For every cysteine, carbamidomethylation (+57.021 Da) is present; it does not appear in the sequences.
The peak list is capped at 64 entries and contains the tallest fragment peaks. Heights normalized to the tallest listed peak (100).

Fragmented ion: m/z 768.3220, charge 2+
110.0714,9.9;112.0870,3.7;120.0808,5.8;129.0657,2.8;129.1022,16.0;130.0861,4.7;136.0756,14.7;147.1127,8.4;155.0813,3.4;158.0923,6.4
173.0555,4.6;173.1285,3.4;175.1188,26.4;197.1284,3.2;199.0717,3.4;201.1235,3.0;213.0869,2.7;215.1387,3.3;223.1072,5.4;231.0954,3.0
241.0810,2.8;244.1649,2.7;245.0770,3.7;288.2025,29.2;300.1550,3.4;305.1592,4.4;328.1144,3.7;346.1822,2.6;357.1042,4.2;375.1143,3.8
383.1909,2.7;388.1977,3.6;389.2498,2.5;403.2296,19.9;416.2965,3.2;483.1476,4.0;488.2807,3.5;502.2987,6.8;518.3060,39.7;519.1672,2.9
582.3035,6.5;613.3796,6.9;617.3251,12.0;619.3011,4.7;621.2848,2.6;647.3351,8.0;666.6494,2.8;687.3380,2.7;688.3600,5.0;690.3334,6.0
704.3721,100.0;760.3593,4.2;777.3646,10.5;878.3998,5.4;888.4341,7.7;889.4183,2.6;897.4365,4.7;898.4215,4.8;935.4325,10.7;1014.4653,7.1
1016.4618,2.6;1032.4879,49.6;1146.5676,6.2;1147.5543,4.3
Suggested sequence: DGSDEPGTSACLNGR, 0.99
Mods: only the fixed ones; Formula: C58H94N20O27S; Calculated monoisotopic mass: 1534.6318 Da; Precursor error: -1.5 ppm; Intensity explained: 24%; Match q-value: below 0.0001; Protein's organism: Schistosoma mansoni; Residues the ladder does not order: D1-G2, S3-D4, G7-T8, C11-L12, N13-G14
What each peak is: 1032.4879 y10+, 175.1188 y1+, 935.4325 y9+, 777.3646 y7+, 158.0923 y1-NH3+, 690.3334 y6+, 619.3011 y5+, 173.0555 b2+, 357.1042 b4-H2O+, 375.1143 b4+, 112.0870 imm. R-NH3, 346.1822 y3+

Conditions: The origin of the sample is Schistosoma mansoni. The protease used was trypsin.